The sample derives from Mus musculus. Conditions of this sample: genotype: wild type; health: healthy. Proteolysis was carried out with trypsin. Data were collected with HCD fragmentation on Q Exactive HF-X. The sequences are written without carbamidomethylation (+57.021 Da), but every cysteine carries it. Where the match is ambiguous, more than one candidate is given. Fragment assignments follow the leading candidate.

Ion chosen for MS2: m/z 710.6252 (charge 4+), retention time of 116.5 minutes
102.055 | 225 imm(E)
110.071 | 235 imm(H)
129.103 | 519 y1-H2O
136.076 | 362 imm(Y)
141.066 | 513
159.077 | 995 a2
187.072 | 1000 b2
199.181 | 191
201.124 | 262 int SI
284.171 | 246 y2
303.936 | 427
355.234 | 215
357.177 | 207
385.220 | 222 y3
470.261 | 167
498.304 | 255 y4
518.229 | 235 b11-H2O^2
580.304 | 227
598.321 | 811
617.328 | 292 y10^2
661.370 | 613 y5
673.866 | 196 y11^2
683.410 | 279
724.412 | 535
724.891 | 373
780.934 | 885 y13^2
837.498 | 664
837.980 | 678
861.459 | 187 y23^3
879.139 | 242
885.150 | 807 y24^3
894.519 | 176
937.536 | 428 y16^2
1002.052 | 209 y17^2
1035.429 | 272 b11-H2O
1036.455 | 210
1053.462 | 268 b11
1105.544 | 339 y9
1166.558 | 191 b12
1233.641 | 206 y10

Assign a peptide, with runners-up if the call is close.
GEAGGHSQIESILITIKDDTIYLTHK
P(correct): 0.99

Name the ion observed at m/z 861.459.
The ion at m/z 861.459 is y23^3, corresponding to the last 23 residues (GGHSQIESILITIKDDTIYLTHK), charge 3+.

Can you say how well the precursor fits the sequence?
Referenced to the computed m/z of 710.6264, the error is -1.6 ppm.

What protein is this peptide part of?
Mucin-2 (Muc2, Q80Z19), residues 80 to 105.

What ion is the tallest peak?
m/z 187.072, ion b2, the first 2 residues (GE), charge 1+.